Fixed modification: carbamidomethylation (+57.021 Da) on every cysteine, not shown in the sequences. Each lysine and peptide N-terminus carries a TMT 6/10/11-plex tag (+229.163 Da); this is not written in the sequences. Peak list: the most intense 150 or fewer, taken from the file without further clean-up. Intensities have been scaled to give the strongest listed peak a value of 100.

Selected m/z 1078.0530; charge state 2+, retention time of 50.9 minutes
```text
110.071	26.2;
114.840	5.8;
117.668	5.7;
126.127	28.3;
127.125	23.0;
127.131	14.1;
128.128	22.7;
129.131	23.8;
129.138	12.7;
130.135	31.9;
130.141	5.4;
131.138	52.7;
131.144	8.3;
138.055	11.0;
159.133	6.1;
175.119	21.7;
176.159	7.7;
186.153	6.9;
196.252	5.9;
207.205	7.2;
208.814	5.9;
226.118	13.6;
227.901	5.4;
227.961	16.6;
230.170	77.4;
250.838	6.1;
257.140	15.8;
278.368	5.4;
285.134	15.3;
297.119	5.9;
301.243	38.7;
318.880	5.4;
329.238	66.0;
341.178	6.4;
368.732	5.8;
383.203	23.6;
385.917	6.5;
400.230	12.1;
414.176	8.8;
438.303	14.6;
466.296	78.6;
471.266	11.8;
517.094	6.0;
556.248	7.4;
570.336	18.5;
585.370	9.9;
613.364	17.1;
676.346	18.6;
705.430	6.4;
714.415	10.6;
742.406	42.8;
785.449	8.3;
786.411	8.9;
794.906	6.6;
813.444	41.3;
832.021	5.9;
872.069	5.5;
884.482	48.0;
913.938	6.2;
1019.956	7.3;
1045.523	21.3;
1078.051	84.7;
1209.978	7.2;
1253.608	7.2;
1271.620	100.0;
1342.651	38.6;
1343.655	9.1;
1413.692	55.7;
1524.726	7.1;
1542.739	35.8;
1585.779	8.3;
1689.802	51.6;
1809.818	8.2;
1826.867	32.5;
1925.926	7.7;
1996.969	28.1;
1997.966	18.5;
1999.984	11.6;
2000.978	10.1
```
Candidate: VHFEAAPETSASEVAPQR (99%)
Modified residues: only the fixed ones
Formula: C91[13C]4H148N25[15N]O31
Explained intensity: 84%
Observed mass: 2154.091 Da
Order not fixed by the main ion series: P7-E8, T9-A11, S12-E13, P16-Q17
Peak identities:
y1	175.119
y3	400.230
y4	471.266
y5	570.336
y7	786.411
y10	1045.523
y12	1271.620
y13	1342.651
y14	1413.692
y15	1542.739
y16	1689.802
y17	1826.867
y17 2+	913.938
b1	329.238
b2	466.296
b3	613.364
b4	742.406
b5	813.444
b6	884.482
b13	1585.779
y3-NH3	383.203
y12-H2O	1253.608
y15-H2O	1524.726
b11-H2O 2+	676.346
a1	301.243
a2	438.303
a3	585.370
a4	714.415
a5	785.449
precursor 2+	1078.051
internal-PQ	226.118
internal-HF-CO	257.140
internal-HF	285.134
internal-HFE	414.176
immonium H	110.071
whole tag	230.170
reporter ion	126.127
reporter ion	127.125
reporter ion	127.131
reporter ion	128.128
reporter ion	129.131
reporter ion	129.138
reporter ion	130.135
reporter ion	130.141
reporter ion	131.138
reporter ion	131.144
y13 isotope	1343.655

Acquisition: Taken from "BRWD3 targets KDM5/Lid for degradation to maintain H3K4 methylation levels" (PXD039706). Sample species: Drosophila melanogaster. Sample details: material: embryos; time: 18-24 h after egg laying; extract: anti-HA immunoprecipitation; mixed conditions: BRWD3-HA IP and Oregon-R control IP, 3 replicates each. Peptides were generated by digestion with trypsin. Fragmentation was carried out by HCD, with Orbitrap Fusion as the instrument.